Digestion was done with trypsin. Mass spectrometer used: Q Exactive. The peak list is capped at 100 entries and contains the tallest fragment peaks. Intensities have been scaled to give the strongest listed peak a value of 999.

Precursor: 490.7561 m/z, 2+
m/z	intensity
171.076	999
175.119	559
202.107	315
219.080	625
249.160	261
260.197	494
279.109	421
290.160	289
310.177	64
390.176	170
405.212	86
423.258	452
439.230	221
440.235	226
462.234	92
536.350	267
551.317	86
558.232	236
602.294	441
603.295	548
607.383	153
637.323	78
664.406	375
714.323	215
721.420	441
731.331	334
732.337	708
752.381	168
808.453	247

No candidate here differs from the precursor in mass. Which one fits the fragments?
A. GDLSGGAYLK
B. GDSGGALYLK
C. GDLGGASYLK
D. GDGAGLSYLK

Answer: B
Matches among the b and y ions: 4 for A, 7 for B, 3 for C and 3 for D.

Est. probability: 0.99
Annotated peaks:
ion	m/z
y2 +LK	260.197
y3 +Y	423.258
y4 +L	536.350
y5 +A	607.383
y6 +G	664.406
y7 +G	721.420
y8 +S	808.453
int GALY	405.212